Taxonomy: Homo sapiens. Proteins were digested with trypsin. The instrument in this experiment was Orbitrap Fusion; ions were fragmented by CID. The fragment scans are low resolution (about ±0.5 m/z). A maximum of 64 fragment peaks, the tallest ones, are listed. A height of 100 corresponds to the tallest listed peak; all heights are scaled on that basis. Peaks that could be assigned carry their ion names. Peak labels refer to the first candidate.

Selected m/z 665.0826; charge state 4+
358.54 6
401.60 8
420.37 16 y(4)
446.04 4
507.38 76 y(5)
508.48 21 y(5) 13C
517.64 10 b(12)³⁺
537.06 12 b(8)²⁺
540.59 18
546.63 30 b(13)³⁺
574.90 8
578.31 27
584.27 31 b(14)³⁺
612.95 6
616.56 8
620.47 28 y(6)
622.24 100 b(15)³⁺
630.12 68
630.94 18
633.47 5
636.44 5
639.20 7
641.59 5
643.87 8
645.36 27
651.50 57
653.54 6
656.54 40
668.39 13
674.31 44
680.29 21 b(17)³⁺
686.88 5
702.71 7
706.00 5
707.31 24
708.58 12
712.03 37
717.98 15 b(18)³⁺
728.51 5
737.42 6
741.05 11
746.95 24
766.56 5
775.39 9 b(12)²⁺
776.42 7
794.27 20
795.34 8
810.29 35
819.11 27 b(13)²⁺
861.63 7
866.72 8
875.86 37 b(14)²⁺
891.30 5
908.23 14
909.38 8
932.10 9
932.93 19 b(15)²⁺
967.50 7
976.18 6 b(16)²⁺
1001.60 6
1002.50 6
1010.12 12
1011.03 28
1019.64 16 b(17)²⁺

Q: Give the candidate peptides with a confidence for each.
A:
1) [+229.1629]-RGVSGDRDENSFSLNSSISSSAR, probability 99%

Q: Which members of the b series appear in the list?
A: b8, b12, b13, b14, b15, b16, b17 and b18.

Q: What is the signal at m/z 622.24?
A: The ion at m/z 622.24 is b(15)³⁺, corresponding to the first 15 residues (RGVSGDRDENSFSLN), charge 3+.

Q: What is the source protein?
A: Microtubule-associated protein 2 (MAP2, P11137), residues 1552 to 1574.

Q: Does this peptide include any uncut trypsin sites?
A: 2, on the C-terminal side of R1 and R7.